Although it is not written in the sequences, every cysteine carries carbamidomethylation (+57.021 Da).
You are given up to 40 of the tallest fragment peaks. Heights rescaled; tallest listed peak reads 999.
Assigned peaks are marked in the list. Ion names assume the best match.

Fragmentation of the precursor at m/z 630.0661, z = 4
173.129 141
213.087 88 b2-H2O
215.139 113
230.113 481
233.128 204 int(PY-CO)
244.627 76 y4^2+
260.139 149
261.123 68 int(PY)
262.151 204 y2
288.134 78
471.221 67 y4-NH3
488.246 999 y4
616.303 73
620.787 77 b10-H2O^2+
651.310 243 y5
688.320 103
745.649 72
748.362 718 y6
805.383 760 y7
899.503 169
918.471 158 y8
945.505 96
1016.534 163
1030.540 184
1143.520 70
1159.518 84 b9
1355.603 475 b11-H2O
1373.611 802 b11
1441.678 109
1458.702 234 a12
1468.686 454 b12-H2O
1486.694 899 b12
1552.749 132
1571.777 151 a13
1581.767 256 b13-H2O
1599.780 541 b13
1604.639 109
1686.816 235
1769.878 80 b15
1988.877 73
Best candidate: ETHKFESHYVDILIGPYPESR
P(correct): 90%
Mass error: +0.7 ppm; Bonds covered: 9 of 20; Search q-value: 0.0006; Taxon: Nematostella vectensis; Measured neutral mass: 2516.235 Da; Stretches of unproven order: E1-Y9, V10-D11, P18-E19, S20-R21

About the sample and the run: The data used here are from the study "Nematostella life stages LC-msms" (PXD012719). Organism: Nematostella vectensis. Digested with trypsin. Mass spectrometer: Q Exactive. Note that fragments of known charge are reported as if singly charged.